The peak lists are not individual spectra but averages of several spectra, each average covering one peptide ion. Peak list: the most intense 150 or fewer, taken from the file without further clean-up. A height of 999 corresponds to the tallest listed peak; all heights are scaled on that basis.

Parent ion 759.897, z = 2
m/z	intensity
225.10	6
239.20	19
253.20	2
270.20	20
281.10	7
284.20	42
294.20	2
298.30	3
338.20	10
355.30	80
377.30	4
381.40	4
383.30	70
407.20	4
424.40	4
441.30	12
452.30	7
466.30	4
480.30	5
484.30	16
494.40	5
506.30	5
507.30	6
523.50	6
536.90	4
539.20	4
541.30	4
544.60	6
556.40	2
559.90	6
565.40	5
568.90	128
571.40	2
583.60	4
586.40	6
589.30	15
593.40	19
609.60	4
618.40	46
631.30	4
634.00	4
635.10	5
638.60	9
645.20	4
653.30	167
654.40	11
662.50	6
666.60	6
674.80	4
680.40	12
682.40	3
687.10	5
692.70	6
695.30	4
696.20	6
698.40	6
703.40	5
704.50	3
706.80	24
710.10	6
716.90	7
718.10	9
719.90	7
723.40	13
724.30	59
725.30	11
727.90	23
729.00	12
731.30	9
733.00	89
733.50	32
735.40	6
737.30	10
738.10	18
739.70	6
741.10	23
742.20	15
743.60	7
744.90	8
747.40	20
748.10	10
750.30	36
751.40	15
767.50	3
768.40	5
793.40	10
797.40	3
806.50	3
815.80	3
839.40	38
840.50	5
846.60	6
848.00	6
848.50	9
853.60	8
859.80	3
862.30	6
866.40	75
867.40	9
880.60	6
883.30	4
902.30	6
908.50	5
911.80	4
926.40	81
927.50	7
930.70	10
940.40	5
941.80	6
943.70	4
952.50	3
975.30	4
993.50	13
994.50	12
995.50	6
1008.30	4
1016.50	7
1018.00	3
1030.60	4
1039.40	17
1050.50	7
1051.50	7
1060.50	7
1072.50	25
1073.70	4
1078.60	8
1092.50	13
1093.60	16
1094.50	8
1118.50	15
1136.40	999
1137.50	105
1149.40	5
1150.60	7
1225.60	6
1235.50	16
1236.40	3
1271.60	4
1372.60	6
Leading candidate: IGLVPISADPDM[Oxidation]FK
Probability correct: 99%
Modifications: oxidation on M12
Share of listed intensity explained: 65%
Backbone bonds with an ion: 5 of 13
Peak identities:
- 653.30: y5
- 839.40: y7
- 926.40: y8
- 1136.40: y10
- 568.90: y10^2
- 618.40: y11^2
- 284.20: b3
- 383.30: b4
- 866.40: b9
- 750.30: y6-H2O
- 733.50: b8-H2O
- 355.30: a4
- 654.40: y5 isotope
- 751.40: y6-H2O isotope
- 840.50: y7 isotope
- 867.40: b9 isotope
- 927.50: y8 isotope
- 1137.50: y10 isotope

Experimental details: This one is from Schizosaccharomyces pombe. The spectra were recorded with CID fragmentation. Fragment tolerance: 0.5 m/z.